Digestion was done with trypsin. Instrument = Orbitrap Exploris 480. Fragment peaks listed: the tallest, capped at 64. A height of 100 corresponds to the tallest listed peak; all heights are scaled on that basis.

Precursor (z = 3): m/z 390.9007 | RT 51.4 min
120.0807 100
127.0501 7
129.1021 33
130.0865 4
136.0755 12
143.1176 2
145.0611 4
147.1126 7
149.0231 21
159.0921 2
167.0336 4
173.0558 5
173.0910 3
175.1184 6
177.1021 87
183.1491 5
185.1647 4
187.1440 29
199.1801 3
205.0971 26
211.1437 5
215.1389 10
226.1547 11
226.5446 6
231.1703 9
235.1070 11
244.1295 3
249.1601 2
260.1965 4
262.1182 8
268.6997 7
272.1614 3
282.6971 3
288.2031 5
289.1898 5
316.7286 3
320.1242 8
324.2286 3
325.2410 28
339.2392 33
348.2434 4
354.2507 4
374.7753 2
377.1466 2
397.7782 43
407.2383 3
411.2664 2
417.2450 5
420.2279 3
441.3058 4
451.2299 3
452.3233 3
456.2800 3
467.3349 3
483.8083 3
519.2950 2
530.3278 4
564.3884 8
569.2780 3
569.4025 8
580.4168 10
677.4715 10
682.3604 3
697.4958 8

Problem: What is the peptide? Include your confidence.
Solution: GFGDPKKPLLV, very strong, 99%

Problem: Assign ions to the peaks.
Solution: 231.1703 y2+, 441.3058 y4+, 569.4025 y5+, 697.4958 y6+, 397.7782 y7++, 205.0971 b2+, 262.1182 b3+, 377.1466 b4+, 177.1021 a2+, 145.0611 int GD-CO, 173.0558 int GD, 183.1491 int PL-CO, 211.1437 int PL, 226.1547 int PK, 320.1242 int FGD, 324.2286 int PLL, 339.2392 int KPL, 354.2507 int PKK, 452.3233 int KPLL, 467.3349 int KKPL, 564.3884 int PKKPL, 677.4715 int PKKPLL, 120.0807 immonium F

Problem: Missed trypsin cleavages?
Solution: Yes; the enzyme missed 1, after K6.

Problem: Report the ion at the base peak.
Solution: Identity of m/z 120.0807: immonium F - the immonium ion of phenylalanine.

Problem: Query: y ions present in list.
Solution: y2, y4, y5, y6 and y7.

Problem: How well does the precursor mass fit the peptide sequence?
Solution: The calculated m/z equals 390.9009; accordingly, the error equals -0.5 ppm.